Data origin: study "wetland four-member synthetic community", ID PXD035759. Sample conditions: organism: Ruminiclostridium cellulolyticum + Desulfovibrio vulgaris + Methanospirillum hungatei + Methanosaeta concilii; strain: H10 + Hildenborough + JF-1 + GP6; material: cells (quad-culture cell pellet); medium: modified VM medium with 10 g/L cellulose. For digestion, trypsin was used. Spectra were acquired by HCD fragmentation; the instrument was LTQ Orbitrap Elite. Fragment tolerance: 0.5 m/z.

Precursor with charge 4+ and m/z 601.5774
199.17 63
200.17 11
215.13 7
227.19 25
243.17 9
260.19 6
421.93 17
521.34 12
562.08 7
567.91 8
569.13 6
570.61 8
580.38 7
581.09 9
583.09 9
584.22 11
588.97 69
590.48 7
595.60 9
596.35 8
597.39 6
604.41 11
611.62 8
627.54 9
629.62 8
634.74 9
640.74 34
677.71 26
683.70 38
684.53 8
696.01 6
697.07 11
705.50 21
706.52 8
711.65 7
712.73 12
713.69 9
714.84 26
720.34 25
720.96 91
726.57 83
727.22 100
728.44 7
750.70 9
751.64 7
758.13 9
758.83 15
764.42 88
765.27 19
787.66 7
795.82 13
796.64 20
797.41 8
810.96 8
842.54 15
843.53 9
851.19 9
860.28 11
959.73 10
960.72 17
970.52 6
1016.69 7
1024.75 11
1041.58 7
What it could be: {"ILEESLQHSIIVAQHTSEQIK": 0.99}
Mods: none; Chemical formula: C105H175N29O35; Theoretical neutral mass: 2402.2805 Da; Precursor error: -0.0 ppm; Intensity explained: 43%; Bond coverage: 13 of 20; Species: Ruminiclostridium cellulolyticum
Fragment ions:
199.17 63 a2
200.17 11 ?
215.13 7 ?
227.19 25 b2
243.17 9 y2-NH3 or b4^2
260.19 6 y2
421.93 17 y7^2
521.34 12 y9^2
562.08 7 ?
567.91 8 ?
569.13 6 ?
570.61 8 ?
580.38 7 ?
581.09 9 ?
583.09 9 ?
584.22 11 ?
588.97 69 ?
590.48 7 ?
595.60 9 ?
596.35 8 ?
597.39 6 ?
604.41 11 y5
611.62 8 y16^3
627.54 9 y11^2
629.62 8 ?
634.74 9 ?
640.74 34 y17^3
677.71 26 ?
683.70 38 y18^3 or y12^2
684.53 8 ?
696.01 6 ?
697.07 11 ?
705.50 21 y6
706.52 8 y6 13C
711.65 7 ?
712.73 12 ?
713.69 9 ?
714.84 26 ?
720.34 25 ?
720.96 91 ?
726.57 83 y19^3
727.22 100 ?
728.44 7 ?
750.70 9 ?
751.64 7 ?
758.13 9 ?
758.83 15 ?
764.42 88 y20^3
765.27 19 ?
787.66 7 ?
795.82 13 ?
796.64 20 ?
797.41 8 ?
810.96 8 ?
842.54 15 y7
843.53 9 y7 13C
851.19 9 y15-H2O^2
860.28 11 y15^2
959.73 10 ?
960.72 17 ?
970.52 6 y8
1016.69 7 ?
1024.75 11 y18^2
1041.58 7 y9